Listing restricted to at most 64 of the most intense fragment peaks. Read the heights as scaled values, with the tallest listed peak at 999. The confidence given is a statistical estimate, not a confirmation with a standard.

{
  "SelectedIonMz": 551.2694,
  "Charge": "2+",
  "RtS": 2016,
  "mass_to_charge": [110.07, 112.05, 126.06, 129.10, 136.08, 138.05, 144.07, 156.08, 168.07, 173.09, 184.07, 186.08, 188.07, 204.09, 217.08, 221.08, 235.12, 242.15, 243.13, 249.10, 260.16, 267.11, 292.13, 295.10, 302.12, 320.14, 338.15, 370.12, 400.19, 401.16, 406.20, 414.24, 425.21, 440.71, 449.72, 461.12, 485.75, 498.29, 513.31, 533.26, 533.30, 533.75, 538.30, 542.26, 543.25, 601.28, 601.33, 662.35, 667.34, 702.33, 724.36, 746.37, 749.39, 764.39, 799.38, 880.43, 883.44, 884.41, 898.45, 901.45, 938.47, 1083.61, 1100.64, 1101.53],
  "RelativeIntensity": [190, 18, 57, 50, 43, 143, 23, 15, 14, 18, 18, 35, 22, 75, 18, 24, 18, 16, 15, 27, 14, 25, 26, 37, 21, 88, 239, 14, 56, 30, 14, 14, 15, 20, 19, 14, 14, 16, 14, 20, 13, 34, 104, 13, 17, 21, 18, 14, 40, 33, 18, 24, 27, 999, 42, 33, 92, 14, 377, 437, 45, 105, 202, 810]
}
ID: AEHPELRSY
Probability correct: 99%
Modified residues: none; Monoisotopic mass: 1100.5251 Da; Share of listed intensity explained: 63%; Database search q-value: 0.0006; Protein's organism: Homo sapiens; Precursor neutral mass: 1100.524 Da; Order not shown by the fragments: A1-E2, R7-Y9
Marked peaks: 764.39 is y6, 1101.53 is p, 901.45 is y7, 338.15 is b3, 110.07 is H immonium, 538.30 is y4, 883.44 is y7-H2O, 320.14 is b3-H2O, 136.08 is Y immonium, 667.34 is y5, 249.10 is int. EH-H2O, 267.11 is int. EH, 746.37 is y6-H2O, 235.12 is int. HP, 173.09 is a2, 425.21 is y3, 243.13 is int. EL, 542.26 is p-H2O^2

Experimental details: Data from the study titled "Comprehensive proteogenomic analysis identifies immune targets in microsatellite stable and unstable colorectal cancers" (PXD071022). The sample was taken from Homo sapiens. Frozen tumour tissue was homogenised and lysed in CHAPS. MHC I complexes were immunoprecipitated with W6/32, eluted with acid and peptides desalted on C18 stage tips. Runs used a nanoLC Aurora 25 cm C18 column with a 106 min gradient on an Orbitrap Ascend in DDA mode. The sample: material: primary tumor tissue (sigmoid colon); clinical group: colon adenocarcinoma; extract: HLA class I peptides (W6/32 immunoprecipitation). These are peptides measured without any protease digest. The instrument was Orbitrap Ascend.